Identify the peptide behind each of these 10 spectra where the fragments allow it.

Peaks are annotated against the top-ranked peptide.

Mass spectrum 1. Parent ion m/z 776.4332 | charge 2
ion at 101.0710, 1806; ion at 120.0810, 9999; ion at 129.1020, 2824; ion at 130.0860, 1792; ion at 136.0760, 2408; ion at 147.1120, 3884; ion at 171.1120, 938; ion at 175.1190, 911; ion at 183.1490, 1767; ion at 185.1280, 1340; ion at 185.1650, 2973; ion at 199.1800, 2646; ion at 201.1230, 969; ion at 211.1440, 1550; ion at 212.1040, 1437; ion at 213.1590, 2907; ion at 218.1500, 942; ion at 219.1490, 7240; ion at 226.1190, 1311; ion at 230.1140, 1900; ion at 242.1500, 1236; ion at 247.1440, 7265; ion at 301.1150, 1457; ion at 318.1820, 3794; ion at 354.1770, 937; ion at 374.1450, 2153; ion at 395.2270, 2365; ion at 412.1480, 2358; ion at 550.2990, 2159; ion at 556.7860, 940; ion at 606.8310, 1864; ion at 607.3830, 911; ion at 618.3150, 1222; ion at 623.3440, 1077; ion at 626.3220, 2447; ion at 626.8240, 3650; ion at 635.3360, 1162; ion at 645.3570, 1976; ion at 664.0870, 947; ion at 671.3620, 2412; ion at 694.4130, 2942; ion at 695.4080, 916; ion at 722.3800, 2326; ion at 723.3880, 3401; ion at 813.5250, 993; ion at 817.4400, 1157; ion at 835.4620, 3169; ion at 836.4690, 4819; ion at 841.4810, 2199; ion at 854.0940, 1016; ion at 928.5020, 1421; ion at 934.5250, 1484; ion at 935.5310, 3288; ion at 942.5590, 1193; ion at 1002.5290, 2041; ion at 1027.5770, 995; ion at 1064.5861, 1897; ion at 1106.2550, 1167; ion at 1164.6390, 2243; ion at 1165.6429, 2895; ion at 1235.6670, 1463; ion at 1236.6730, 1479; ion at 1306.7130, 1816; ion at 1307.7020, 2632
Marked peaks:
mz,ion
101.07,immonium Q
120.08,immonium F
129.10,y1-H2O
130.09,y1-NH3
147.11,y1
201.12,y2-NH3
218.15,y2
219.15,a2
242.15,int(VAA)
247.14,b2
318.18,b3
550.30,y5
618.32,b6
722.38,y7
835.46,y8
934.53,y9
Proposed sequence: FVAATQVLTAANFAK
Probability: 0.90

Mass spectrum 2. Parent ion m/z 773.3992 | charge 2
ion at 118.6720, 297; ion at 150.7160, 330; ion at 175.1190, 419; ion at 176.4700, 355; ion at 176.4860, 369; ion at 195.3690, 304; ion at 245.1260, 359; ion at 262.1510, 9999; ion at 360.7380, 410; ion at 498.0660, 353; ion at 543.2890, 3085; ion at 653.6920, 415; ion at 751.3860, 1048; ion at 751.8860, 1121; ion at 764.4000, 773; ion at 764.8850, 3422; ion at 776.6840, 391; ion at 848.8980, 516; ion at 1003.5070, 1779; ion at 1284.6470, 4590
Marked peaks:
mz,ion
175.12,y1
245.13,y2-NH3
262.15,y2
543.29,b5
764.89,precursor-NH3 2+
1003.51,y9
1284.65,b12
Proposed sequence: RVTADTEPVTVDSR
Probability: 0.60

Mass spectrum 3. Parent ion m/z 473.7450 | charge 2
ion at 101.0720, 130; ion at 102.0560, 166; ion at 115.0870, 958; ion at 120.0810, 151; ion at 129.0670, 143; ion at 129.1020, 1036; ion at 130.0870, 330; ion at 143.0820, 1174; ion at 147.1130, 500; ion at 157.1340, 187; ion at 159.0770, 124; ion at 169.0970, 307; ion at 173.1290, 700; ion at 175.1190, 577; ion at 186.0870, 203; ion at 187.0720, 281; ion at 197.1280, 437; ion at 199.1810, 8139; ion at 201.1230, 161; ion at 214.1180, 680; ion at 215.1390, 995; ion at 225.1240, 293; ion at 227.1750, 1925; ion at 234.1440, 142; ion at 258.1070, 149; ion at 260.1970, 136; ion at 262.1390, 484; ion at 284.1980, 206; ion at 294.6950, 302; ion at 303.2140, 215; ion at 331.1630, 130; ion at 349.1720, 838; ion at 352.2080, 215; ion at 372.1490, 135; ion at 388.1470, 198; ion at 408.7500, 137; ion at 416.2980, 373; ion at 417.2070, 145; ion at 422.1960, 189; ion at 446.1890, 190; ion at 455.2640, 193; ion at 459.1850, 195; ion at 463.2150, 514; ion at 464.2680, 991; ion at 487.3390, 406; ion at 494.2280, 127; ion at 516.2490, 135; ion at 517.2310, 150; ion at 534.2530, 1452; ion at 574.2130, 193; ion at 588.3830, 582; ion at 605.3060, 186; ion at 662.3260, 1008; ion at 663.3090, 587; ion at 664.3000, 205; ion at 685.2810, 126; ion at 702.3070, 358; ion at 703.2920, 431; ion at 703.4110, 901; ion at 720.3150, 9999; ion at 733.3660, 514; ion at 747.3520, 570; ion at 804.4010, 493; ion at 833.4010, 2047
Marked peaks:
mz,ion
102.06,immonium E
129.10,y1-H2O
130.09,y1-NH3
147.11,y1
159.08,int(GE-CO)
186.09,int(AN)
187.07,int(GE)
199.18,a2
227.18,b2
258.11,int(GEA)
262.14,y2
284.20,b3
331.16,y3-H2O
349.17,y3
372.15,int(GEAN)
388.15,int(ANSD)
417.21,y8 2+
446.19,y4-NH3
463.22,y4
517.23,y5-NH3
534.25,y5
702.31,y7-H2O
703.29,y7-NH3
720.32,y7
833.40,y8
Proposed sequence: LLGEANSDK
Probability: 0.99

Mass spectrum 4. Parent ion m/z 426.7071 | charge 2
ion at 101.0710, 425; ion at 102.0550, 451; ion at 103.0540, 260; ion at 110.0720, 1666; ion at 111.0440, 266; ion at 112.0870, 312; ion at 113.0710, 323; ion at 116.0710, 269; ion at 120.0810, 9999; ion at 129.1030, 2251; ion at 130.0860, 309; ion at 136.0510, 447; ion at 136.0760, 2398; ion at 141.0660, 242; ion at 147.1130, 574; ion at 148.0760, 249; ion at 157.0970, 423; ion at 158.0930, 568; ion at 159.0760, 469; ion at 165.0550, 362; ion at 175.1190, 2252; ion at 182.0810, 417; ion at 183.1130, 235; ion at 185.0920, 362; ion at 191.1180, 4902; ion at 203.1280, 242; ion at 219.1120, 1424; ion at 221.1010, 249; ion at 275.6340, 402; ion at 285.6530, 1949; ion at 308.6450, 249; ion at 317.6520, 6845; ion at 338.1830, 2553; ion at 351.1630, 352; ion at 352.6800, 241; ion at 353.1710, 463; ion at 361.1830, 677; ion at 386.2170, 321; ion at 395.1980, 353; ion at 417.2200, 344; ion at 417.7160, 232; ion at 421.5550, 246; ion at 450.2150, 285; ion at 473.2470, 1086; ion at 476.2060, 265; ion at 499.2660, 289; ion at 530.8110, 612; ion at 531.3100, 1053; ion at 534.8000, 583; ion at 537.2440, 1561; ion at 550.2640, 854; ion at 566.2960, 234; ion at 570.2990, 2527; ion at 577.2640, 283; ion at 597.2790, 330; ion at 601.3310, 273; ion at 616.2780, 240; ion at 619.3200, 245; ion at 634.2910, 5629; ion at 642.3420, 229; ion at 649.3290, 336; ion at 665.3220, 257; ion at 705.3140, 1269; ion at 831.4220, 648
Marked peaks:
mz,ion
101.07,immonium Q
112.09,immonium R-NH3
120.08,immonium F
157.10,int(PS-CO)
158.09,y1-NH3
175.12,y1
185.09,int(PS)
191.12,a2
219.11,b2
285.65,y5-CH4SO 2+
308.65,y5-H2O 2+
317.65,y5 2+
353.17,y6 2+
386.22,y3-CH4SO
450.22,y3
473.25,y4-CH4SO
537.24,y4
570.30,y5-CH4SO
616.28,y5-H2O
634.29,y5
Proposed sequence: FAPSM(ox)QR
Probability: 0.70

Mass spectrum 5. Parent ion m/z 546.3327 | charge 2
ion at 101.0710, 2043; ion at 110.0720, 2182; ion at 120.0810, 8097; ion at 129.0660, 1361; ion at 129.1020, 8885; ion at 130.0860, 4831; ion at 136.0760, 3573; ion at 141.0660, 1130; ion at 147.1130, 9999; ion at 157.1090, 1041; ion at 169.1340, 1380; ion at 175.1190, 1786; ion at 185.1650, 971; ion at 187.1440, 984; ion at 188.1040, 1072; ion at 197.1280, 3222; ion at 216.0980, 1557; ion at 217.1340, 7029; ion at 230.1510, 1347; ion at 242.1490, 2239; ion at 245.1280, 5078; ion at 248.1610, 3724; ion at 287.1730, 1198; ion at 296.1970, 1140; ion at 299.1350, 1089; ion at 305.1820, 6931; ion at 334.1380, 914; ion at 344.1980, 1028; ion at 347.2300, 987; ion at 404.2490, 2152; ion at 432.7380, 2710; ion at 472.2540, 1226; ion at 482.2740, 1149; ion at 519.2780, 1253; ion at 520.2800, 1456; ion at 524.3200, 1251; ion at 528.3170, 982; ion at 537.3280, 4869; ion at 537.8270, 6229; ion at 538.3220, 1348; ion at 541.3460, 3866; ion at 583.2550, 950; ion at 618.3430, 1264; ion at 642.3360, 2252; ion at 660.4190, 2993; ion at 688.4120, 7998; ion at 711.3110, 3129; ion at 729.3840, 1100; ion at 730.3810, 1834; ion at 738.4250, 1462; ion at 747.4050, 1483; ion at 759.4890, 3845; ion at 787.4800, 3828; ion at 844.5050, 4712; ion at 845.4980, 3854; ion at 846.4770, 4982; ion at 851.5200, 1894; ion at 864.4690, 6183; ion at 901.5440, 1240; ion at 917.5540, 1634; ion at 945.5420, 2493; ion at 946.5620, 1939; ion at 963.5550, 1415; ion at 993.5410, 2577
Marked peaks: no assignments
Proposed sequence: no confident match

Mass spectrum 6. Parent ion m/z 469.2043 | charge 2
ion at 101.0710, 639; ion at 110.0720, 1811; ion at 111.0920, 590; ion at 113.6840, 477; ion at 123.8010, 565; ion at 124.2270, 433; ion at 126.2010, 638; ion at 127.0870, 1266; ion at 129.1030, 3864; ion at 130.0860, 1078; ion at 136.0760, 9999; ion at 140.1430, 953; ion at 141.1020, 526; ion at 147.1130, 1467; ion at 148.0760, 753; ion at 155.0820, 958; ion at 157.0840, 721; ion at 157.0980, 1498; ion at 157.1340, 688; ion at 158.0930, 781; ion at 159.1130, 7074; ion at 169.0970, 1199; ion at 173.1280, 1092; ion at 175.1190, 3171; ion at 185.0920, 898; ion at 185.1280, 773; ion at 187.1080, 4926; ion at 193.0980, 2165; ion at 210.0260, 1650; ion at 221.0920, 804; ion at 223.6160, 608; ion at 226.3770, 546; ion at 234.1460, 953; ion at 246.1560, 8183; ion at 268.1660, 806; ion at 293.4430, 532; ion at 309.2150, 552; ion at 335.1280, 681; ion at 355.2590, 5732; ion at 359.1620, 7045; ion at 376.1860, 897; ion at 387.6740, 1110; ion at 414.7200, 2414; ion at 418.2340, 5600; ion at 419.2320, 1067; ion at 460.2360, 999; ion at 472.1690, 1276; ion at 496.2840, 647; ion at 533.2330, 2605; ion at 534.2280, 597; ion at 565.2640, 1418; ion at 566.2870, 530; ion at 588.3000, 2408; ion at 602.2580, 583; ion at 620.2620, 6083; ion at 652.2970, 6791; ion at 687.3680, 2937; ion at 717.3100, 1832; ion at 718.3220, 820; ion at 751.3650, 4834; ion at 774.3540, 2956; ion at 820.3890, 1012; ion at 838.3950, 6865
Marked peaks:
mz,ion
136.08,immonium Y
158.09,y1-NH3
175.12,y1
193.10,a2
221.09,b2
246.16,y2
359.16,y7 2+
387.67,y8 2+
472.17,int(PSDGD)
533.23,y5
602.26,y6-H2O
620.26,y6
717.31,y7
Proposed sequence: YGPSDGDAR
Probability: 0.90

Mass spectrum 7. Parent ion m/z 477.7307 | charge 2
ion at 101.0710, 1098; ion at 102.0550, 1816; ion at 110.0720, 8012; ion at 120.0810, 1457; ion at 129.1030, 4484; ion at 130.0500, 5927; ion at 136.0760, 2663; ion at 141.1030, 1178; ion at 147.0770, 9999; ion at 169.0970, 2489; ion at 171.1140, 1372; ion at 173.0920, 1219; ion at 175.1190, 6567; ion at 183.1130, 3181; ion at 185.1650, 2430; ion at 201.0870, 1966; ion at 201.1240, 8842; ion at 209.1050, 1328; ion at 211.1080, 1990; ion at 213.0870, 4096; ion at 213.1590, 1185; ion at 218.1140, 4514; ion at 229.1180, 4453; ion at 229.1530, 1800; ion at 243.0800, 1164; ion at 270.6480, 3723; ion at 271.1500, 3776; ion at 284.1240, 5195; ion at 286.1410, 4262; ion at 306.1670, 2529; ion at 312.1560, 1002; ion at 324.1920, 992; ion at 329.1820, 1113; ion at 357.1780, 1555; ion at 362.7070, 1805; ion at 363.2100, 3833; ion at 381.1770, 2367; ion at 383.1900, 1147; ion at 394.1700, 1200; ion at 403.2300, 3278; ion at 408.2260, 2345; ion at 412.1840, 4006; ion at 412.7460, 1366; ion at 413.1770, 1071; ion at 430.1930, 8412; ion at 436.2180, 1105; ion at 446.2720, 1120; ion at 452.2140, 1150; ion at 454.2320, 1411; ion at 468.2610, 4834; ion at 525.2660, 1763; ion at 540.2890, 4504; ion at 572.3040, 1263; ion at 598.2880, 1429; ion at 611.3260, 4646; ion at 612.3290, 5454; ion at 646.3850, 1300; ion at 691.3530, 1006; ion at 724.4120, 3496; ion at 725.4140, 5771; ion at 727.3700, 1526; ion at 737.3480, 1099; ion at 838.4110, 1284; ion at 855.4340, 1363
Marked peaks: no assignments
Proposed sequence: no peptide assigned

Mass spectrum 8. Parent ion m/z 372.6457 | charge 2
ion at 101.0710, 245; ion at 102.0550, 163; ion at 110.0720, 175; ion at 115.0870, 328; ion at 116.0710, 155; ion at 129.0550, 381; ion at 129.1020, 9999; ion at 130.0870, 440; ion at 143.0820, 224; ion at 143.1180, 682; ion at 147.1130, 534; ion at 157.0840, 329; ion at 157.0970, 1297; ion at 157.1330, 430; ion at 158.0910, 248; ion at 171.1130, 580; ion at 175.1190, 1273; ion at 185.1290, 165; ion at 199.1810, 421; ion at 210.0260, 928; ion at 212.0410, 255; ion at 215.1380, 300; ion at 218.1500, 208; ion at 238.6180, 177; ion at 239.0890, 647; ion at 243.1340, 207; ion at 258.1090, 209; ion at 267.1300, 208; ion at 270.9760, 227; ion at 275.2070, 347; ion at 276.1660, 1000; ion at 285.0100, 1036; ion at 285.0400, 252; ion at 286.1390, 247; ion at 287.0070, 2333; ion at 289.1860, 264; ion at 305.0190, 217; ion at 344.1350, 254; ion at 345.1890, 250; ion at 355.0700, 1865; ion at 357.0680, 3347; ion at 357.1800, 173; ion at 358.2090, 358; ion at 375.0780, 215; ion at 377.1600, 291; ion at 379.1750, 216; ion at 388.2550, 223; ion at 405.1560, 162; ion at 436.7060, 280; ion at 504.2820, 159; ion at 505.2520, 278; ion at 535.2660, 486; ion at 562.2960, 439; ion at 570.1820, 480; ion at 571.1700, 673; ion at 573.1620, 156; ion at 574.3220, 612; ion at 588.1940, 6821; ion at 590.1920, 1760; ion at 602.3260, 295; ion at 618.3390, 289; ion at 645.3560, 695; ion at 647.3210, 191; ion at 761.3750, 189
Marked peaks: no assignments
Proposed sequence: no peptide assigned

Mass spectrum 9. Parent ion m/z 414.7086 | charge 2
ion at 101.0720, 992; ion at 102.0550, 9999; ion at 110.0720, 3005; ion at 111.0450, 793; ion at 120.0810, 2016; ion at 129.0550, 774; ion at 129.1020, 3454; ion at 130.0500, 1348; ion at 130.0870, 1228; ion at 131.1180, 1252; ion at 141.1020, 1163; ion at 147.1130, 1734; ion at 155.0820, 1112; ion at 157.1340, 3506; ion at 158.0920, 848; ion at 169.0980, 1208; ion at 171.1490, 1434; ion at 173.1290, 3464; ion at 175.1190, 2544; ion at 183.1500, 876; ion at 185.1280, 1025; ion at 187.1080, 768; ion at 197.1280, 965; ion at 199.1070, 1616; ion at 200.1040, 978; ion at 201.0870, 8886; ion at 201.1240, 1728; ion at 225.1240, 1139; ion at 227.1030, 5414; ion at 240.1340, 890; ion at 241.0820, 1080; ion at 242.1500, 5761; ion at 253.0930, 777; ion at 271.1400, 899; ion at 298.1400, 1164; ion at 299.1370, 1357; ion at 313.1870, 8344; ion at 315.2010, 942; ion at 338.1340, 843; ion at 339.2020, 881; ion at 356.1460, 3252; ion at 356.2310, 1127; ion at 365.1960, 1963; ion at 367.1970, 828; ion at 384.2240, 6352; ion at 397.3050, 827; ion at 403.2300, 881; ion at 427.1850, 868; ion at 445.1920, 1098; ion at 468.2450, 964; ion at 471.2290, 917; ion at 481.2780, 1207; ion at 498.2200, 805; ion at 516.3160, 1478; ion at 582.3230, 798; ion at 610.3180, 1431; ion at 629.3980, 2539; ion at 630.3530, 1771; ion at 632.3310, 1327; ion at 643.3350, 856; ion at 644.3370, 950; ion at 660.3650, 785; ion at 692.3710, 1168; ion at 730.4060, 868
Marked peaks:
mz,ion
101.07,immonium Q
102.06,immonium E
201.09,y2-H2O
225.12,b2-NH3
240.13,int(AAP)
242.15,b2
271.14,int(QAA)
298.14,int(APE)
313.19,b3
338.13,int(PEE-H2O)
356.15,int(PEE)
356.23,a4
367.20,b4-NH3
384.22,b4
427.19,y4-H2O
445.19,y4
481.28,b5
498.22,y5-H2O
582.32,a6
610.32,b6
Proposed sequence: LQAAPEEA
Probability: 0.75

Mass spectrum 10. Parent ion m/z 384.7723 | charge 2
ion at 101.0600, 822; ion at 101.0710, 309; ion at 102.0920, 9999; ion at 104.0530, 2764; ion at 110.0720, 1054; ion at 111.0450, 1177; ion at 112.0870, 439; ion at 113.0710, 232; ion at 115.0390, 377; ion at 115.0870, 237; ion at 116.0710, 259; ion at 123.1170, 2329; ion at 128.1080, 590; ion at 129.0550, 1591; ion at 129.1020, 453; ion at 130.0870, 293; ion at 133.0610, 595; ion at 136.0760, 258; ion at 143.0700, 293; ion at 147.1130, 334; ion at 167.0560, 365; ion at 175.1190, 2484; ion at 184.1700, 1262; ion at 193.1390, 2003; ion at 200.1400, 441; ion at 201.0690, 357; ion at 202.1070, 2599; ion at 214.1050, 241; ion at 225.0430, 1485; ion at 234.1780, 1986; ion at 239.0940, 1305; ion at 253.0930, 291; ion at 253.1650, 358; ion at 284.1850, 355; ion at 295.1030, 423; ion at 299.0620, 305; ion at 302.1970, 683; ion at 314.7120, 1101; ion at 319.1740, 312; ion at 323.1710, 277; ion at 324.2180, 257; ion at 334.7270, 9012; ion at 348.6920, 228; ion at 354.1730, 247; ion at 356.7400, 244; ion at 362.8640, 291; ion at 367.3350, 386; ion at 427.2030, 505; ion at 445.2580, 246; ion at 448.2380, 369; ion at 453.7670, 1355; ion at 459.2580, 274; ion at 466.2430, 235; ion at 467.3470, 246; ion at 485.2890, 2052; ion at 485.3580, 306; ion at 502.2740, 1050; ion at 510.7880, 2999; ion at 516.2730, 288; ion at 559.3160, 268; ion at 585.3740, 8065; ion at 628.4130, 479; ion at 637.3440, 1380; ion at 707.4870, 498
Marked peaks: no assignments
Proposed sequence: none found

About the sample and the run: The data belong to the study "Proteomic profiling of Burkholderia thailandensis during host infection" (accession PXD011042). Organisms in this study: Homo sapiens and Burkholderia thailandensis. The study applies BONCAT labelling (azidonorleucine incorporated through an engineered methionyl-tRNA synthetase, then biotin click chemistry and streptavidin enrichment) to Burkholderia thailandensis. It profiles the bacterial proteome during infection of A549 human lung epithelial cells and compares it with bacterial monoculture in LB. Input lysates and enriched eluates were analysed, with three biological replicates per condition for the quantitative comparison. The proteins were cleaved with trypsin. The instrument in this experiment was Q Exactive.